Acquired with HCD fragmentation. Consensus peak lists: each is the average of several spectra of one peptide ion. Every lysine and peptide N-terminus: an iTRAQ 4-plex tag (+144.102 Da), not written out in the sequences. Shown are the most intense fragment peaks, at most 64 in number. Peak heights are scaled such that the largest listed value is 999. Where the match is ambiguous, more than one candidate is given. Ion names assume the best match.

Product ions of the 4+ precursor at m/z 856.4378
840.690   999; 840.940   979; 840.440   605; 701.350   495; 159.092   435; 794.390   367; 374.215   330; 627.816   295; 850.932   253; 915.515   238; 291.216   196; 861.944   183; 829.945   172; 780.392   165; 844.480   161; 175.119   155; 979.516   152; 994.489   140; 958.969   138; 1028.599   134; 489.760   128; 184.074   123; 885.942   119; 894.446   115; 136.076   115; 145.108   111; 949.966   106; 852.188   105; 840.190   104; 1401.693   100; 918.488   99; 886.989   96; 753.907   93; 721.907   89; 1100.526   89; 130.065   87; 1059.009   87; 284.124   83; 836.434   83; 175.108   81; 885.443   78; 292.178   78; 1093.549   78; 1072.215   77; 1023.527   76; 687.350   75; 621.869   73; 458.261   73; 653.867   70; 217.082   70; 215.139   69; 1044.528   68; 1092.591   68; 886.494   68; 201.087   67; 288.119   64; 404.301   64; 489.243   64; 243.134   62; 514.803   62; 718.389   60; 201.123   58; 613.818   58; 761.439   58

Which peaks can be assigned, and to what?
  840.690 prec-CH4SO++++ iso1
  840.940 prec-CH4SO++++ iso2
  840.440 prec-CH4SO++++
  701.350 b10++
  159.092 W immonium
  794.390 b11++
  374.215 y3
  627.816 b9++
  850.932 b12++
  915.515 y7-CH4SO
  861.944 y14++
  829.945 y14-CH4SO++
  844.480 y6-CH4SO
  175.119 y1
  979.516 y7
  994.489 b15++
  958.969 b14++
  1028.599 y8-CH4SO
  489.760 b7++
  885.942 b13-NH3++
  894.446 b13++
  145.108 whole tag
  949.966 b14-H2O++
  852.188 prec-NH3++++
  1401.693 b10
  918.488 y15++
  886.989 y15-CH4SO++ iso1
  753.907 y12++
  721.907 y12-CH4SO++
  1100.526 b17-H2O++
  1059.009 b16++
  885.443 b13-H2O++
  292.178 b1
  621.869 y10-CH4SO++
  653.867 y10++
  217.082 internal SE
  215.139 internal TL
  1044.528 y25+++
  1092.591 y8
  886.494 y15-CH4SO++
  201.087 internal EA
  288.119 internal SEA
  489.243 y4
  718.389 y11++
  201.123 internal SI
  761.439 y5

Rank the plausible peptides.
FNTSIRDFEFWLSEAETLLAM(ox)KDQAR (prob. 0.99)

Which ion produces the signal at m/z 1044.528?
The peak at m/z 1044.528 comes from y25+++, that is, the last 25 residues (NTSIRDFEFWLSEAETLLAMKDQAR), charge 3+.

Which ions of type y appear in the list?
y1, y3, y4, y5, y7, y8, y10, y11, y12, y14, y15 and y25.

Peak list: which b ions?
b1, b7, b9, b10, b11, b12, b13, b14, b15 and b16.